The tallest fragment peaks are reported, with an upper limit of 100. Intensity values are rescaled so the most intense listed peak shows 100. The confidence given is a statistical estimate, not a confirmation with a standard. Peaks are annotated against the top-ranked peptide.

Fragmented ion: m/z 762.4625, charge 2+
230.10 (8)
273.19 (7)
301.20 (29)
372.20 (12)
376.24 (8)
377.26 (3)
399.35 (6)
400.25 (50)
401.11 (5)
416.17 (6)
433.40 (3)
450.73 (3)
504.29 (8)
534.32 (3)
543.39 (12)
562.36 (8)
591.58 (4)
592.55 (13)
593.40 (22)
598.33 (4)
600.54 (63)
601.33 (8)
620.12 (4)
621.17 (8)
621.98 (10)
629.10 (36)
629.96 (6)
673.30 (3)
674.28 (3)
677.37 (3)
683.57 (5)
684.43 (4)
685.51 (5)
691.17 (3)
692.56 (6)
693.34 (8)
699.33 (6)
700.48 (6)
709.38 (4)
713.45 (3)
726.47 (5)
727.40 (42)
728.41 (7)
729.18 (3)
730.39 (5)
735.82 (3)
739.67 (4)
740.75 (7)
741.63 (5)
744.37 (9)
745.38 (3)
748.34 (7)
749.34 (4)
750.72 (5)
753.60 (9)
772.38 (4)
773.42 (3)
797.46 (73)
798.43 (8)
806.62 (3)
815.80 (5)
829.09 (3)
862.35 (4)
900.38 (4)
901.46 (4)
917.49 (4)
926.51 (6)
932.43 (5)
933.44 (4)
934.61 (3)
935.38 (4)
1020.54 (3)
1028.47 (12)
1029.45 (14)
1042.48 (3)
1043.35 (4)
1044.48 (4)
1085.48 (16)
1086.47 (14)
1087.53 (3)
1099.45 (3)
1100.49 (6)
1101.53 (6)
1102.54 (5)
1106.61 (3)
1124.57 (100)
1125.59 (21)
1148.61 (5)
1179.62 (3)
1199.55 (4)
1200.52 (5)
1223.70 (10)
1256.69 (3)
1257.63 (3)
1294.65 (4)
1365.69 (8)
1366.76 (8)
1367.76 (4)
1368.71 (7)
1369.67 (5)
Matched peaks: 273.19 (a1), 301.20 (b1), 372.20 (a2), 376.24 (y1), 377.26 (y1 M+1), 400.25 (b2), 401.11 (b2 M+1), 504.29 (y2), 598.33 (b4), 700.48 (y4), 709.38 (b5-18), 727.40 (b5), 728.41 (b5 M+1), 753.60 (precursor-18^2+), 797.46 (y5), 798.43 (y5 M+1), 926.51 (y6), 1020.54 (b8), 1106.61 (y8-18), 1124.57 (y8), 1125.59 (y8 M+1), 1148.61 (b9), 1223.70 (y9)
Sequence: [+229.1629]-AVPTEPPVQK[+229.1629] [0.98]
Mods: a TMT 6/10/11-plex tag on the N-terminus and a TMT 6/10/11-plex tag on K10; Chemical formula: C64[13C]8H120N14[15N]2O19; Precursor error: -1.3 ppm; Intensity explained: 45%; Backbone bonds with an ion: 7 of 9; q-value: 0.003; Source protein: Adenosine 3'-phospho 5'-phosphosulfate transporter 1 (Slc35b2, Q91ZN5); Organism: Mus musculus; Order taken from the database: P3-T4, P7-V8

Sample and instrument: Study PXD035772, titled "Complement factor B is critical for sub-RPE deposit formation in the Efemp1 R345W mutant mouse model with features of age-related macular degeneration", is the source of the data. Derived from Mus musculus. The proteins had been digested by trypsin. Recorded with CID fragmentation (instrument: Orbitrap Fusion Lumos). Fragments were measured at unit resolution, so match them within 0.5 m/z.